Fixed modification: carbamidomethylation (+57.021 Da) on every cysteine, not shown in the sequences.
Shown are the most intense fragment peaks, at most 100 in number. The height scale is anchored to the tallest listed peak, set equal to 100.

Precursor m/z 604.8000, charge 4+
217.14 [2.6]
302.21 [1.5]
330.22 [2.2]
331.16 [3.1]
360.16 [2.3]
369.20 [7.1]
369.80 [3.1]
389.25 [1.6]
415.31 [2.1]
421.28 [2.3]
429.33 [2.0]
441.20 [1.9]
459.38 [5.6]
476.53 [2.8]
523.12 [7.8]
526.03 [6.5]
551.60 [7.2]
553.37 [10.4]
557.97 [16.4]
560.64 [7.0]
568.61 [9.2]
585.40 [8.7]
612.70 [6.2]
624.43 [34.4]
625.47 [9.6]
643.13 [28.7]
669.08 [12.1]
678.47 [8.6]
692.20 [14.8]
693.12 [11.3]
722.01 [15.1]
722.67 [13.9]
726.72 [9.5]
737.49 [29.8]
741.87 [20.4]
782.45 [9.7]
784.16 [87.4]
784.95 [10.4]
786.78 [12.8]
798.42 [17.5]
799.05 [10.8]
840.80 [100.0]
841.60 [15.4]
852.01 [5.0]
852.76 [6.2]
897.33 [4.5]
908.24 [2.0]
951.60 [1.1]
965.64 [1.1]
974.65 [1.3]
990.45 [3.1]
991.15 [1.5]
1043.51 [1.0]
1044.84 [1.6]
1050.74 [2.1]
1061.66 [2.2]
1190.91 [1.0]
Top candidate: GYRREEVDAFLDDIIADYQK [high]
Mods: none | Molecular formula: C107H162N28O36 | Calculated monoisotopic mass: 2415.1707 Da | Mass error: +0.1 ppm | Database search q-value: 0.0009 | Source protein: Cell cycle protein GpsB (gpsB, A6QGZ6) | Measured neutral mass: 2415.171 Da
What each peak is: 360.16 is b3-NH3 | 369.20 is y6++ | 421.28 is y3-NH3 | 553.37 is y4 | 612.70 is b10++ | 624.43 is y5 | 625.47 is y5 M+1 | 669.08 is b11++ | 726.72 is b12++ | 737.49 is y6 | 784.16 is b13++ | 840.80 is b14++ | 897.33 is b15++ | 990.45 is b17++

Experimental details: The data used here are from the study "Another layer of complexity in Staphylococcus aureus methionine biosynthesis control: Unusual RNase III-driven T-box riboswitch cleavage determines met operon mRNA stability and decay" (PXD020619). This sample is of Staphylococcus aureus subsp. aureus str. Newman origin. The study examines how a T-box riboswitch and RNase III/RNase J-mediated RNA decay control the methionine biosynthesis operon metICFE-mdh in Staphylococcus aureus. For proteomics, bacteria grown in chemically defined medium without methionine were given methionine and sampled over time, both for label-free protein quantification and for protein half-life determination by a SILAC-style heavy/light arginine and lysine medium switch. Experimental condition: strain: Newman; material: cells; medium: chemically defined medium without methionine; treatment: methionine addition after methionine deprivation; dose: 10 mM methionine. The digesting enzyme was trypsin. Fragment m/z values are accurate only to about 0.5.